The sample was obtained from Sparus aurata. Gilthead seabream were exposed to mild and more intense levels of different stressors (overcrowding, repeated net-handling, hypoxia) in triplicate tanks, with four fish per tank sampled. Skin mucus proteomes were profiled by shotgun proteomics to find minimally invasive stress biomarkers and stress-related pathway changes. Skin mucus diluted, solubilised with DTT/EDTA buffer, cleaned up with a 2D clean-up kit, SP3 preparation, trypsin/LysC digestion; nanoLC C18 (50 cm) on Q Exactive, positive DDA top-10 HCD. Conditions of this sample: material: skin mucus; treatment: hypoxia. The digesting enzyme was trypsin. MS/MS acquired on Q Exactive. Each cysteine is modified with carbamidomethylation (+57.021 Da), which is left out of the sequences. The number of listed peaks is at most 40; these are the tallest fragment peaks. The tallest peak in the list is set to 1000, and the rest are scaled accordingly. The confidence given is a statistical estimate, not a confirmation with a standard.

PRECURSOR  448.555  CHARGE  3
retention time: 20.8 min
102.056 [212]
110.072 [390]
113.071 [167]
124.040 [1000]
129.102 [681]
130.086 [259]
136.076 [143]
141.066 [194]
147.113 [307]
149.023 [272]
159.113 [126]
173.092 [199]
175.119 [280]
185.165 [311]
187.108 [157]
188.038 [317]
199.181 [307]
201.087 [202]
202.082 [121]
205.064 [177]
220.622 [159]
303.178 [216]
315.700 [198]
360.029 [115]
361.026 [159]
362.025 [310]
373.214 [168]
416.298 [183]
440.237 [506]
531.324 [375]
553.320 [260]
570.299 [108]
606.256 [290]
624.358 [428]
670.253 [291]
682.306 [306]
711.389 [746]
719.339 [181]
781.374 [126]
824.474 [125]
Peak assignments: 175.119: y1, 303.178: y2, 440.237: y3, 220.622: y3++, 553.320: y4, 624.358: y5, 711.389: y6, 824.474: y7, 570.299: y11++, 205.064: b2, 141.066: b2-CH4SO, 202.082: GGS internal, 110.072: imm(H)
Likeliest peptide: GM[+15.9949]GGSNLSAIHQR
Estimated confidence: 99%
Could also be: n/a
Calculated mass: 1342.6412 Da
Explained intensity: 34%
Backbone bonds with an ion: 8 of 12
Precursor neutral mass: 1342.643 Da
Order not fixed by the main ion series: G1-M2, G3-N6